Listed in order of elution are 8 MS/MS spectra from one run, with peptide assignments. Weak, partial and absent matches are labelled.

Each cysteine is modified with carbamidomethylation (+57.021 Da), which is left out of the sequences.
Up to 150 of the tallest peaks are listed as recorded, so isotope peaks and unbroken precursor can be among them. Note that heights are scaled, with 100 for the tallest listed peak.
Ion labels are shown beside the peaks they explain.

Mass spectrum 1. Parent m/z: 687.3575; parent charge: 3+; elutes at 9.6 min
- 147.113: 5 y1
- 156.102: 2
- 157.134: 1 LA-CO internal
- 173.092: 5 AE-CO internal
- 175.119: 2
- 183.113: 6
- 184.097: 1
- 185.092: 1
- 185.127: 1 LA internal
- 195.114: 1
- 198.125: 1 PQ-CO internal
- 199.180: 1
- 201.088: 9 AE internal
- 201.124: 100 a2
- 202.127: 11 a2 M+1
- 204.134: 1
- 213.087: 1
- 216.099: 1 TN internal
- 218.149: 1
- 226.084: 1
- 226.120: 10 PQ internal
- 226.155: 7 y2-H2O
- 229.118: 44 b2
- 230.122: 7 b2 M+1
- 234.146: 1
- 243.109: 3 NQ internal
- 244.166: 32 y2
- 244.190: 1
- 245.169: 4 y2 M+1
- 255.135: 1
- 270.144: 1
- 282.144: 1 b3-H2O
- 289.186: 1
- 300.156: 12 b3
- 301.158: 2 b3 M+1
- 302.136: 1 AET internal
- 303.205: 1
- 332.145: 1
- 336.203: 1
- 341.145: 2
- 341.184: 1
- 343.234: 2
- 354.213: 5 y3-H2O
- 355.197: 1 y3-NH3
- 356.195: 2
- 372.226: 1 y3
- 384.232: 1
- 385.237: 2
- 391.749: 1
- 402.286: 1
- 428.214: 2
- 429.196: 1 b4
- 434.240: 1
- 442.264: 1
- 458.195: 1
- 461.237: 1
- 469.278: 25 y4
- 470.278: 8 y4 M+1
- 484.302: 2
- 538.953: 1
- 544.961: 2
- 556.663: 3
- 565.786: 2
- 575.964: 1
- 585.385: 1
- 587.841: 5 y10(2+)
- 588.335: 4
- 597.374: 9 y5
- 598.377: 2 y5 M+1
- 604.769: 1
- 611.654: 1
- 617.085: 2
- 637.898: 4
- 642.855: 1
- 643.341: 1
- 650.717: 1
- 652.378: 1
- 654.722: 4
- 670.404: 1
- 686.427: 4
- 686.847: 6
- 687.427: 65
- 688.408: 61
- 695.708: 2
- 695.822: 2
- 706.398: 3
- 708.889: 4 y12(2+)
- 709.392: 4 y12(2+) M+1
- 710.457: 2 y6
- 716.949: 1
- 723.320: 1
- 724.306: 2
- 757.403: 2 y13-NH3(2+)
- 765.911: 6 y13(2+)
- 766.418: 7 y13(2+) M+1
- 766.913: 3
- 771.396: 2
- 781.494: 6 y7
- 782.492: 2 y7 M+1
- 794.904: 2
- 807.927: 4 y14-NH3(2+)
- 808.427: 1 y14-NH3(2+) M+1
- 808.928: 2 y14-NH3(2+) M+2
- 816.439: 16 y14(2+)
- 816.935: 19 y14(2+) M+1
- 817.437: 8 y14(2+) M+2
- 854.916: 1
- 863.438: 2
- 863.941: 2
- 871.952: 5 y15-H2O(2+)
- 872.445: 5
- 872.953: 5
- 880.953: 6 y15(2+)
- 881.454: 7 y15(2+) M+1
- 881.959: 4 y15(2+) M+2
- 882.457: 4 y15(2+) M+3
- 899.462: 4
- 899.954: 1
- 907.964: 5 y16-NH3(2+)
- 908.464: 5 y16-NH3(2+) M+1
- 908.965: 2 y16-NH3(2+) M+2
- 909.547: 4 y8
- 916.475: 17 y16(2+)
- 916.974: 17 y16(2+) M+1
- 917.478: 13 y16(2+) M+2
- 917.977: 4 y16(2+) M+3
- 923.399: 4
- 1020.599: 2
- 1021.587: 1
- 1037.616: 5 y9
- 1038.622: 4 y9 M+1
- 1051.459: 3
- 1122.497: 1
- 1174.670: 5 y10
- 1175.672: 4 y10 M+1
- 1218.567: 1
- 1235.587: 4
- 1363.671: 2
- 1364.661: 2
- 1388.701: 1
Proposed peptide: DLAETNNQHQQALKPQPK (prob. 0.99)

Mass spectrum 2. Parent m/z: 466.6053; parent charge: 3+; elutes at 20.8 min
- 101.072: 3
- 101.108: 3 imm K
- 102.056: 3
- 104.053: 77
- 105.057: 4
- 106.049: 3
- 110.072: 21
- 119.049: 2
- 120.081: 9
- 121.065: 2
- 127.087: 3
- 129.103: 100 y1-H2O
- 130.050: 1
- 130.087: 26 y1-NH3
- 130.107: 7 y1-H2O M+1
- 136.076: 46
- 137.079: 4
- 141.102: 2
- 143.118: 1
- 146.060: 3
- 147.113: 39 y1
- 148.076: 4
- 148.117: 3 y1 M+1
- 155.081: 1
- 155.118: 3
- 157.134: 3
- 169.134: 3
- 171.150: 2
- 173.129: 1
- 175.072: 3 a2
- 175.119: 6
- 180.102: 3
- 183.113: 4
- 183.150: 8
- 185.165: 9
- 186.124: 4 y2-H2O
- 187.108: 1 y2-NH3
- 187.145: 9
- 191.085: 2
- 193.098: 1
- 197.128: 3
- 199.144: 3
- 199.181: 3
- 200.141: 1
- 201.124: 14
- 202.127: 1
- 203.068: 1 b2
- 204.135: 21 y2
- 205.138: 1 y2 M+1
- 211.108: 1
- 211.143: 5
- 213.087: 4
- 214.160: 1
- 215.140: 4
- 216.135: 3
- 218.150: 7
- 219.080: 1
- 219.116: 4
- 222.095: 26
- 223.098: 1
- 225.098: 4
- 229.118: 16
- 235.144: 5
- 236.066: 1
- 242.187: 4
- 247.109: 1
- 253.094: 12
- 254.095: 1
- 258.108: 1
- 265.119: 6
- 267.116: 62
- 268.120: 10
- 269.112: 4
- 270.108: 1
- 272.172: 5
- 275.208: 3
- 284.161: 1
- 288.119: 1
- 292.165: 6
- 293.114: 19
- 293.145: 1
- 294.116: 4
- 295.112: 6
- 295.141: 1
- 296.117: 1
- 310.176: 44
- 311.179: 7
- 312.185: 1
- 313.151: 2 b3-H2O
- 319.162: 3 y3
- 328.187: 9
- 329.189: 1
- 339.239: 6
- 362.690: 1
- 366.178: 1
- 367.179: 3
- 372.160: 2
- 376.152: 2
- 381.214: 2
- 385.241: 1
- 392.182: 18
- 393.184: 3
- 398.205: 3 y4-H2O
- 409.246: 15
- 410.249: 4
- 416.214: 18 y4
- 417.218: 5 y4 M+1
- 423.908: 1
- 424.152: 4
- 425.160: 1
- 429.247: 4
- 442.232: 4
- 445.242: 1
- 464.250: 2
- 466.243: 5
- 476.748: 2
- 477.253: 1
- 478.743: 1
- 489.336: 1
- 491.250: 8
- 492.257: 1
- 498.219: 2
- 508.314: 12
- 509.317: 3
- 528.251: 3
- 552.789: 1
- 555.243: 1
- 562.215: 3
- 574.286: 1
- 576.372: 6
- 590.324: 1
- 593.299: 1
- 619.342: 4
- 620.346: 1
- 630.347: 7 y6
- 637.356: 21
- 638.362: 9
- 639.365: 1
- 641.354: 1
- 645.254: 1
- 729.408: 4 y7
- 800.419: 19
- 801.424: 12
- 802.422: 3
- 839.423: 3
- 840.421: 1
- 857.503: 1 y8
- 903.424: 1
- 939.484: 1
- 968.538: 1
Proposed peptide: DSKPIKVTLPDGK (prob. 0.90)

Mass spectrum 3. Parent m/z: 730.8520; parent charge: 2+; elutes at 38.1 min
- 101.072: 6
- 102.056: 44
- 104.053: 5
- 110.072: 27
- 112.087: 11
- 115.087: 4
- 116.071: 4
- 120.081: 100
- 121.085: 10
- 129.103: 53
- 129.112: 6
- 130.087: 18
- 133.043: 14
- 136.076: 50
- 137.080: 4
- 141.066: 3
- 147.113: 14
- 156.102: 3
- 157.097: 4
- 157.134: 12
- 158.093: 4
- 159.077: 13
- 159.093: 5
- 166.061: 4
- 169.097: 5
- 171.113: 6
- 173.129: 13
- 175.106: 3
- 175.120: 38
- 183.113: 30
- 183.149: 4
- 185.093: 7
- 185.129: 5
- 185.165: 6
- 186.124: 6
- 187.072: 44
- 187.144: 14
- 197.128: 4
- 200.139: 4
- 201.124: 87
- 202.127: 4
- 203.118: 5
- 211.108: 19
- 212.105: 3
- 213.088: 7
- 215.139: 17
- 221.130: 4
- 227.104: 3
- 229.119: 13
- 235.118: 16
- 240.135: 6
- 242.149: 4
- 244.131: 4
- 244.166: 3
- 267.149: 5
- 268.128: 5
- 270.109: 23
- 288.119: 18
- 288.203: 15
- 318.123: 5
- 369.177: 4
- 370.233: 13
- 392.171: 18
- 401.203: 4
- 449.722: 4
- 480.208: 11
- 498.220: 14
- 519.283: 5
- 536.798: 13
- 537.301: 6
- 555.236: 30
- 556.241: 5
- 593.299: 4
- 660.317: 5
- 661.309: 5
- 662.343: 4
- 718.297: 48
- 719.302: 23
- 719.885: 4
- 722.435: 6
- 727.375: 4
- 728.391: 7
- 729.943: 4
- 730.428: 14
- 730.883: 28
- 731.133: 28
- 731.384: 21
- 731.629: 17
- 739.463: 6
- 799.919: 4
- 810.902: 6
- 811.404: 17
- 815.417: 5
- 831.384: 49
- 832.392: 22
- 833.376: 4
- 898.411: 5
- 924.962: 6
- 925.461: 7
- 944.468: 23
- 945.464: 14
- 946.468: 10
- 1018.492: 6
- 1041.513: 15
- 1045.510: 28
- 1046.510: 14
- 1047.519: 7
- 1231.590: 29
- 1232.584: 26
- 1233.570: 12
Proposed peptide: no confident match

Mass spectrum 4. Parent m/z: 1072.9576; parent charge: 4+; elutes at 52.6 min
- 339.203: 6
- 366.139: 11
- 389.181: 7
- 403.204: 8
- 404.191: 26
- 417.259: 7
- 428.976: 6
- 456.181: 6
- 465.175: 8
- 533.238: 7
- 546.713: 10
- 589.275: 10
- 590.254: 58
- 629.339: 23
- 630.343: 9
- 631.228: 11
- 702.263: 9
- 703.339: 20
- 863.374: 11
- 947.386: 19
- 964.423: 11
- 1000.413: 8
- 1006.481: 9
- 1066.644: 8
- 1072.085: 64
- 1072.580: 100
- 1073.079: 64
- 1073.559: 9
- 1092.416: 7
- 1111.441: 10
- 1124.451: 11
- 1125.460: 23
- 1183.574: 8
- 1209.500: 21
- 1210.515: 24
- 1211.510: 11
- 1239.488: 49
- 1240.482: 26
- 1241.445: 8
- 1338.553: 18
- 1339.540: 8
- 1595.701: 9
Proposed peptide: unassigned

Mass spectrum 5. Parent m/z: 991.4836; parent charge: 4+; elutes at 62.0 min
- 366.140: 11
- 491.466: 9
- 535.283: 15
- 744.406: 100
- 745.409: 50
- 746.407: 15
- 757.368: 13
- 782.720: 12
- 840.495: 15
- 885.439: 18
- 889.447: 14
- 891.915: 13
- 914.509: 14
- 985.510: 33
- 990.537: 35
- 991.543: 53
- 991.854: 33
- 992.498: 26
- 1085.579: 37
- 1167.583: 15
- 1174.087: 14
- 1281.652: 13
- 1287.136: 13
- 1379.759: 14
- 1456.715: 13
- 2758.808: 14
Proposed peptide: unassigned

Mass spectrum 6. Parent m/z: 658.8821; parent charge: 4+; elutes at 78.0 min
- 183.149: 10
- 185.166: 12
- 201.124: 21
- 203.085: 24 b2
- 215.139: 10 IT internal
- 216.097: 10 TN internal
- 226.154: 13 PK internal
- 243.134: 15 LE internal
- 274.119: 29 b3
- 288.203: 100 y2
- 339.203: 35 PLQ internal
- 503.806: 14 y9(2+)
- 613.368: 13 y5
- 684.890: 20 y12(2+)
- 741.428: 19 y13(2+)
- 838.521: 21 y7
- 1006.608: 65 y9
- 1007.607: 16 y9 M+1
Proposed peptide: AMAVLEPLQVVITNFPAPKPLDIR (prob. 0.90)

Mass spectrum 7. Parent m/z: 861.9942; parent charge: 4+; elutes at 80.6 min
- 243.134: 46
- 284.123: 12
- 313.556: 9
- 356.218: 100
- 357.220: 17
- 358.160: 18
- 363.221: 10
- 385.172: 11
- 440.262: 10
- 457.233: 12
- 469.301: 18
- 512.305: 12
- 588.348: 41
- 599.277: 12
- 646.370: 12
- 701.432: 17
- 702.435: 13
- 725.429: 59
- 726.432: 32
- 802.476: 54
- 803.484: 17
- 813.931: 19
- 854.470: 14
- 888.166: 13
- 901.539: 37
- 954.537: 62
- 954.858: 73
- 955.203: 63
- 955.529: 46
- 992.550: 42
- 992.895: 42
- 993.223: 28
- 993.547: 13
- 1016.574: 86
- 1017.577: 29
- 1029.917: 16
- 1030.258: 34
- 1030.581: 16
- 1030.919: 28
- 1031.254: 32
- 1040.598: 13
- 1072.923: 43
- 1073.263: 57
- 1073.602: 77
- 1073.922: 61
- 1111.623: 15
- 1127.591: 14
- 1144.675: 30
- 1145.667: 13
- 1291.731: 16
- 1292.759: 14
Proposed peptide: no reliable match

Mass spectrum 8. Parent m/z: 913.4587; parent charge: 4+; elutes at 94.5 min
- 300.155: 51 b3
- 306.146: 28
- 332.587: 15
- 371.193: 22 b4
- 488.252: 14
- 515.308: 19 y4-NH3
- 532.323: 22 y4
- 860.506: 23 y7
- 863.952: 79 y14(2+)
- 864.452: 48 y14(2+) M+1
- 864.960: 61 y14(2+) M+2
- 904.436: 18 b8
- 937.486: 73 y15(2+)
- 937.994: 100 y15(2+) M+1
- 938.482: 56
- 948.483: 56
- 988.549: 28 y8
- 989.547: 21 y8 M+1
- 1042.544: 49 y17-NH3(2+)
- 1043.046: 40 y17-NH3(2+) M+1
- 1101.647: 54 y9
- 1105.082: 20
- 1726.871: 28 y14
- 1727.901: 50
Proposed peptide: DALAQEYLMECIIQVFPDEFHLQTLNPFLR (prob. 0.90)

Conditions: This one is from Mus musculus. The study asks how glucose availability shapes the cargo of extracellular vesicles released by gastric cancer cells. GAN-KP mouse gastric cancer cells were cultured in normal glucose, high glucose or long-term high glucose (a model of chronic diabetes), and EVs from the conditioned media were profiled by proteomics and transcriptomics. Conditions of this sample: strain: GAN-KP gastric cancer cells; material: extracellular vesicles from conditioned medium. The digest was prepared with trypsin. Mass spectrometer used: Q Exactive.